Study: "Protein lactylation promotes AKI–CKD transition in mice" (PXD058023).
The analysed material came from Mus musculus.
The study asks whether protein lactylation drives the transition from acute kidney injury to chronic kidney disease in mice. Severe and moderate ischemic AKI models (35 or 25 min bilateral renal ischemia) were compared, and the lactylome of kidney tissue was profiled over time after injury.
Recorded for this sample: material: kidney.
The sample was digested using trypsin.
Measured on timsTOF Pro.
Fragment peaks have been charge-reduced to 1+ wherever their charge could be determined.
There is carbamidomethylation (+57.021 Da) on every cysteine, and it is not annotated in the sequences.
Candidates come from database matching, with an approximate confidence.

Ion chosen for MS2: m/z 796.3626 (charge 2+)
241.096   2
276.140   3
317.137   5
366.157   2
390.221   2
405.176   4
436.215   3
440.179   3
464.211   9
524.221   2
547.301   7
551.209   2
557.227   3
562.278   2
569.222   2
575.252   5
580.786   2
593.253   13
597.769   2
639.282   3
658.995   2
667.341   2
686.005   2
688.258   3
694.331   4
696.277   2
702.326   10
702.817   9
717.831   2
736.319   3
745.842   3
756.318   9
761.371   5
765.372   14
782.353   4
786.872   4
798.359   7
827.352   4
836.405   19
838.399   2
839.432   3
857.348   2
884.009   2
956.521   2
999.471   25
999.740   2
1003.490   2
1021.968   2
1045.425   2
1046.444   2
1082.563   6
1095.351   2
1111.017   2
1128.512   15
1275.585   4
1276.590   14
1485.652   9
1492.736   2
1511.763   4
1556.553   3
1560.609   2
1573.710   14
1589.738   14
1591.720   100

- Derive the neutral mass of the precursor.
  The expression (m/z − 1.00728) × 2 evaluates to 1590.711 Da.

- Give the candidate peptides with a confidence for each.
  STQFEYAW[Dioxidation]CLVR, probability 90%

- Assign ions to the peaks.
  405.176	internal QFE
436.215	a4
440.179	internal FEY
464.211	b4
547.301	y4
575.252	b5-H2O
593.253	b5
702.326	y10++
756.318	b6
765.372	y5
827.352	b7
836.405	y6
999.471	y7
1045.425	b8
1128.512	y8
1275.585	y9
1591.720	precursor

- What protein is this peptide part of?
  Mitochondrial fission 1 protein (Fis1, Q9CQ92), residues 33 to 44.